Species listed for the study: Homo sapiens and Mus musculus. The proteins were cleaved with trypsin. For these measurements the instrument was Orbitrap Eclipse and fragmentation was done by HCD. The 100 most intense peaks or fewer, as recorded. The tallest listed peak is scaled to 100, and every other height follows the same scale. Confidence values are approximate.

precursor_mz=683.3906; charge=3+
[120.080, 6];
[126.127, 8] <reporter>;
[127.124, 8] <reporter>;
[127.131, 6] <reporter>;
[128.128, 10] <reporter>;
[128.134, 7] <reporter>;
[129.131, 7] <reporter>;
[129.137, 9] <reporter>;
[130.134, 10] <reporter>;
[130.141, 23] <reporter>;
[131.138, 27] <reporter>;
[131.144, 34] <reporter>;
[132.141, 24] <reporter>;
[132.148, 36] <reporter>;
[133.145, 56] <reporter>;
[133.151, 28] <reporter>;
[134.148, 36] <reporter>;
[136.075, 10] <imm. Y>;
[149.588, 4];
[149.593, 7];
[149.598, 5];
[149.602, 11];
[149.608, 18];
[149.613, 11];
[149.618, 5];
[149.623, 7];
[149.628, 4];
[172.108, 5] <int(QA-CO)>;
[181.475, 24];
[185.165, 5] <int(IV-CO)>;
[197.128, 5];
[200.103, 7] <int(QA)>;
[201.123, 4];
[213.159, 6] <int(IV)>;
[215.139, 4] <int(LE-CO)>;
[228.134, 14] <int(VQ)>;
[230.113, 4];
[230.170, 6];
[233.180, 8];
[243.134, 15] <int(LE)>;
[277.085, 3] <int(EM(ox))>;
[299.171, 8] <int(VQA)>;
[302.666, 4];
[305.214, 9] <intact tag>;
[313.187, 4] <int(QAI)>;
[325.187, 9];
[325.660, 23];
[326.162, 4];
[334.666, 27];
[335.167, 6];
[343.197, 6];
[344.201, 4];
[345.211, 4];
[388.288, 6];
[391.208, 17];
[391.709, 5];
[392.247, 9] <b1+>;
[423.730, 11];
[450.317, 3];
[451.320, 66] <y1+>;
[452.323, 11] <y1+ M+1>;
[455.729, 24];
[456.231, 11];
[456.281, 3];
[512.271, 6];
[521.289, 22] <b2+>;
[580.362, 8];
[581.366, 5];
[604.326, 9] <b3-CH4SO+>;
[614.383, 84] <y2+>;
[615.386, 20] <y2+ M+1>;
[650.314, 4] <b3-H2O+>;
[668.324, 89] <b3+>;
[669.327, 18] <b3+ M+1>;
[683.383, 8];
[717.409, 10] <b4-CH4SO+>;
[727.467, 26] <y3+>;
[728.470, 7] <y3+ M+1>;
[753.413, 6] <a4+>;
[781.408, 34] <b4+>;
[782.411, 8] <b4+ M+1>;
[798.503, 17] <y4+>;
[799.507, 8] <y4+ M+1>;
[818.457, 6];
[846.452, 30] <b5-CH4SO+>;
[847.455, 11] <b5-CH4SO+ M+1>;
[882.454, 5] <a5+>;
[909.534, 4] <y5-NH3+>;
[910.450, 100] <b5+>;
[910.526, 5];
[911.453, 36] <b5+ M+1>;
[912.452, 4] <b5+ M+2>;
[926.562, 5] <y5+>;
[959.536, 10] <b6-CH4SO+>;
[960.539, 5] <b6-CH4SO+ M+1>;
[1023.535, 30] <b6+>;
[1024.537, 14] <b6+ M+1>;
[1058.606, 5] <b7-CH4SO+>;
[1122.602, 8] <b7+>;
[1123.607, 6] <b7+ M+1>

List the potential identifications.
(tmtpro)-SEM(ox)LEIVQAIYK(tmtpro)
Match probability: 99%

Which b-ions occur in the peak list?
b1, b2, b3, b4, b5, b6 and b7.

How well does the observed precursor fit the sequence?
The calculated value is m/z 683.3913, and the resulting error is -1.0 ppm.

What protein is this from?
Hippocalcin-like protein 1 (HPCAL1, P37235, Homo sapiens), residues 119 to 130 (not unique: other genes encoding it, 1).

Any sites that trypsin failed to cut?
No missed sites.